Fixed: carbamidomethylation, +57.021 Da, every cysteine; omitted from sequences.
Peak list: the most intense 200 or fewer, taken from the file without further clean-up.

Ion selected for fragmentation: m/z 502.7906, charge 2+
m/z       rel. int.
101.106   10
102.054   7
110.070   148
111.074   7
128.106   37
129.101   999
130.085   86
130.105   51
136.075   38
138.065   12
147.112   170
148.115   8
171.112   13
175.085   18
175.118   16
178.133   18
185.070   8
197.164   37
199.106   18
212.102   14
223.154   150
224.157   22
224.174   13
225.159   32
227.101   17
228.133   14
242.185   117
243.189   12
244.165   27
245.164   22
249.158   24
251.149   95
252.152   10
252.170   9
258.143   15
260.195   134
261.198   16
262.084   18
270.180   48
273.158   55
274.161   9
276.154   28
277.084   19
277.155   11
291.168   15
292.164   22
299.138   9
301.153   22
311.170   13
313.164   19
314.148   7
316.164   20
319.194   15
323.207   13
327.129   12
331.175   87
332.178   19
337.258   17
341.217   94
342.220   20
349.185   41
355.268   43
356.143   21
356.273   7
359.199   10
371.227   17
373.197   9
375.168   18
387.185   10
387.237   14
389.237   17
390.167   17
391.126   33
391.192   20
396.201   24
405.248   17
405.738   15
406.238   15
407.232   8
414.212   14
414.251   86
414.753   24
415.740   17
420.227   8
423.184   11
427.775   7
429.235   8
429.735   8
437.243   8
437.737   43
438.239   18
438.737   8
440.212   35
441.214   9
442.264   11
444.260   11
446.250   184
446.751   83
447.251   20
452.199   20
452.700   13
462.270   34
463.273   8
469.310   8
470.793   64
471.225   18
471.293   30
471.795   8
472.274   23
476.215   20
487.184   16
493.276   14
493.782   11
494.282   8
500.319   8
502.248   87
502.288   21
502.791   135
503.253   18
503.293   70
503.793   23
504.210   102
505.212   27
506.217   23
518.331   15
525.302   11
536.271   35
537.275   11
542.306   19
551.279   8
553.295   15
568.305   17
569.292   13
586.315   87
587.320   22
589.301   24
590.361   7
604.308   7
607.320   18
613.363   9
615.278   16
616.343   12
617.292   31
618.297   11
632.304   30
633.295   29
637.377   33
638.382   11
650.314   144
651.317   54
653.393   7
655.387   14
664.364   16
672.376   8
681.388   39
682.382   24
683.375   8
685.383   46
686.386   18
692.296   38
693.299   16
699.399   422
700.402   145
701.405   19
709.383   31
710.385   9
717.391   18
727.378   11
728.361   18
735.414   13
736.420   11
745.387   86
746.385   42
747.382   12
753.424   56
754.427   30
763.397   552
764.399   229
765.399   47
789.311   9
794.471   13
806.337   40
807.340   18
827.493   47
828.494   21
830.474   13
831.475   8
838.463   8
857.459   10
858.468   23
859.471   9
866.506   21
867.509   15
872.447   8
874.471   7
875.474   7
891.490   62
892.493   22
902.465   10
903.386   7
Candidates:
* LKLNM[Oxidation]EIK (99%)
Formula: C44H81N11O13S
Calculated mass: 1003.5736 Da
Precursor mass error: -6.9 ppm
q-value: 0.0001
Precursor neutral mass: 1003.567 Da
Stretches of unproven order: none
Fragment annotation: 147.112 -> y1+, 260.195 -> y2+, 389.237 -> y3+, 536.271 -> y4+, 650.314 -> y5+, 763.397 -> y6+, 891.490 -> y7+, 446.250 -> y7++, 242.185 -> b2+, 355.268 -> b3+, 469.310 -> b4+, 616.343 -> b5+, 745.387 -> b6+, 373.197 -> b6++, 858.468 -> b7+, 129.101 -> y1-H2O+, 130.085 -> y1-NH3+, 371.227 -> y3-H2O+, 472.274 -> y4-CH4SO+, 586.315 -> y5-CH4SO+, 632.304 -> y5-H2O+, 699.399 -> y6-CH4SO+, 827.493 -> y7-CH4SO+, 874.471 -> y7-NH3+, 414.251 -> y7-CH4SO++, 437.243 -> y7-H2O++, 437.737 -> y7-NH3++, 224.174 -> b2-H2O+, 225.159 -> b2-NH3+, 337.258 -> b3-H2O+, 681.388 -> b6-CH4SO+, 727.378 -> b6-H2O+, 728.361 -> b6-NH3+, 794.471 -> b7-CH4SO+, 717.391 -> a6+, 830.474 -> a7+, 470.793 -> precursor-CH4SO++, 502.791 -> precursor++, 375.168 -> int LNM[Oxidation], 390.167 -> int M[Oxidation]EI, 391.126 -> int NM[Oxidation]E, 504.210 -> int LNM[Oxidation]E, 101.106 -> imm K, 102.054 -> imm E, 130.105 -> y1-H2O+ iso1, 148.115 -> y1+ iso1, 243.189 -> b2+ iso1, 261.198 -> y2+ iso1, 356.273 -> b3+ iso1, 414.753 -> y7-CH4SO++ iso1, 438.239 -> y7-NH3++ iso1, 438.737 -> y7-NH3++ iso2, 446.751 -> y7++ iso1, 447.251 -> y7++ iso2, 471.293 -> precursor-CH4SO++ iso1, 471.795 -> precursor-CH4SO++ iso2, 503.293 -> precursor++ iso1, 503.793 -> precursor++ iso2, 505.212 -> int LNM[Oxidation]E iso1, 537.275 -> y4+ iso1, 587.320 -> y5-CH4SO+ iso1, 651.317 -> y5+ iso1, 700.402 -> y6-CH4SO+ iso1, 701.405 -> y6-CH4SO+ iso2, 746.385 -> b6+ iso1, 747.382 -> b6+ iso2, 764.399 -> y6+ iso1, 765.399 -> y6+ iso2, 828.494 -> y7-CH4SO+ iso1, 831.475 -> a7+ iso1, 859.471 -> b7+ iso1, 875.474 -> y7-NH3+ iso1, 892.493 -> y7+ iso1
Likely co-fragmented peptide: TPNWDSER (2+, m/z 502.72): 175.118 -> y1+, 199.106 -> b2+, 391.192 -> y3+, 506.217 -> y4+, 692.296 -> y5+, 806.337 -> y6+, 903.386 -> y7+

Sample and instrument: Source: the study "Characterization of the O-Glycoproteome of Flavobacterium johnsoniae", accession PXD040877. Biological source: Flavobacterium johnsoniae UW101. Protein cleavage by trypsin. Instrument: Orbitrap Fusion Lumos.